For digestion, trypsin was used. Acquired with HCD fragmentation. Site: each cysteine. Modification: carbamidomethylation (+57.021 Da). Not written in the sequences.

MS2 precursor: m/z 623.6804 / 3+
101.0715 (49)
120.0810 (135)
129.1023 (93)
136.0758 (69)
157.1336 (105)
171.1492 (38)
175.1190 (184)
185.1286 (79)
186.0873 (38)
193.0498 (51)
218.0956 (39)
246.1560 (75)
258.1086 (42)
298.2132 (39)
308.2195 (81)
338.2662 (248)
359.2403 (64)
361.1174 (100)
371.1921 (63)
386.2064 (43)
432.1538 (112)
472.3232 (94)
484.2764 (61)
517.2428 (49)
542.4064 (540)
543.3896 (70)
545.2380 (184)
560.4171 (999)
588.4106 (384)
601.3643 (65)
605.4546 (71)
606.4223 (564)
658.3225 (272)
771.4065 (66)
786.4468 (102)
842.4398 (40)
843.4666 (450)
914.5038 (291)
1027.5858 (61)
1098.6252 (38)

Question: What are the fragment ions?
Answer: y8 843.4666, y9 914.5038, b6 658.3225, b5 545.2380, y1 175.1190, b4 432.1538, y7 786.4468, b3 361.1174, y4 472.3232, y2 246.1560, b7 771.4065, y5 601.3643, y3 359.2403, int(QEL) 371.1921, y10 1027.5858, int(QELL) 484.2764, imm Q 101.0715, a5 517.2428, int(ADA) 258.1086, b8 842.4398, a2 218.0956, int(AII) 298.2132, int(AGG) 186.0873, y11 1098.6252

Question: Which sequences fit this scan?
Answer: (carb)-MADAIILAIAGGQELLAR
Est. probability: 0.99
Close rivals: none

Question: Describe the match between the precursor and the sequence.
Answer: m/z calculated: 623.6803. Resulting error: +0.2 ppm.

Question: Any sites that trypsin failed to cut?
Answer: No, none.

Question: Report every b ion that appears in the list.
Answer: b3, b4, b5, b6, b7 and b8.